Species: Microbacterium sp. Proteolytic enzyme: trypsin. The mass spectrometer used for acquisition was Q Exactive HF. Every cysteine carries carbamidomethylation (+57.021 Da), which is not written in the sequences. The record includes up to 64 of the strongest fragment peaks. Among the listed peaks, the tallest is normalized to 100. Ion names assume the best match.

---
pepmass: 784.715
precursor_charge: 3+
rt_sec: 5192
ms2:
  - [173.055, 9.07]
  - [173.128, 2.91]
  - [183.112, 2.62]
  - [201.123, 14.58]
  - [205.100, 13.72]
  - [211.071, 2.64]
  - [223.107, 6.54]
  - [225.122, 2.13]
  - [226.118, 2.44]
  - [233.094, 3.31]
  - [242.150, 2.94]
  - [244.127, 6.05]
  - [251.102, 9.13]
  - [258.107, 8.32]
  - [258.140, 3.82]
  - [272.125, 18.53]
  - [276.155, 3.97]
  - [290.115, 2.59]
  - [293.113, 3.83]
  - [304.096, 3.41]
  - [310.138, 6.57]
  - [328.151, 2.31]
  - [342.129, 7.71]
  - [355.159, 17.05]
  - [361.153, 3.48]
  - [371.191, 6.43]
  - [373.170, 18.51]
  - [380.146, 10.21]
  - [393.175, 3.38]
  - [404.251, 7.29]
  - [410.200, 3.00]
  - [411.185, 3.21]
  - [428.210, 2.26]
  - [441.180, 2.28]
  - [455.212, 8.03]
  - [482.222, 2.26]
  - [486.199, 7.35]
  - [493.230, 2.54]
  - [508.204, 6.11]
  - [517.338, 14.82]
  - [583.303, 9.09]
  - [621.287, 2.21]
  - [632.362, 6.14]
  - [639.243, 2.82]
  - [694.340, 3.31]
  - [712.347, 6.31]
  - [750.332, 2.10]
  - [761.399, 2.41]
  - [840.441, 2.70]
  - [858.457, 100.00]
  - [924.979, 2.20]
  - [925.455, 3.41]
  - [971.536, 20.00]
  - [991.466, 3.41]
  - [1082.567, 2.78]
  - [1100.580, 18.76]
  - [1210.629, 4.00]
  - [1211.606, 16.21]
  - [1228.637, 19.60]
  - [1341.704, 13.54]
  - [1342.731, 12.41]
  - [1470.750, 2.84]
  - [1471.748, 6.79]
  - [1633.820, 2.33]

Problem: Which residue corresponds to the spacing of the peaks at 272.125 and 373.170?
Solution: The spacing of 101.045 matches threonine (T), whose residue mass is 101.048.

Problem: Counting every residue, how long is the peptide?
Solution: Residue count: 21.

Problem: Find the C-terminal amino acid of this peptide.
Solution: Lysine, symbol K.

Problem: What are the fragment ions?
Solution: 276.16 y2, 404.25 y3, 517.34 y4, 632.36 y5, 761.40 y6, 858.46 y7, 971.54 y8, 1100.58 y9, 1228.64 y10, 1341.70 y11, 1470.75 y12, 1633.82 y13, 924.98 y16²⁺, 694.34 y18³⁺, 173.06 b2, 272.13 b3, 373.17 b4, 258.14 y2-H2O, 840.44 y7-H2O, 1082.57 y9-H2O, 1210.63 y10-H2O, 1211.61 y10-NH3, 355.16 b4-H2O, 486.20 b5-H2O, 244.13 a3, 173.13 VT-CO internal, 183.11 VT-H2O internal, 201.12 VT internal, 205.10 TM-CO internal, 223.11 SY-CO internal, 233.09 TM internal, 242.15 IQ internal, 251.10 SY internal, 258.11 QE internal, 290.12 TMG internal, 293.11 YE internal, 342.13 PED internal, 361.15 TMGA internal, 371.19 EIQ internal, 380.15 SYE internal, 455.21 IPED internal, 493.23 SYEI internal, 583.30 PEDLK internal, 712.35 PEDLKE internal

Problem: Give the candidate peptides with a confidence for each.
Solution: GDVTMGASYEIQEIPEDLKEK (very strong)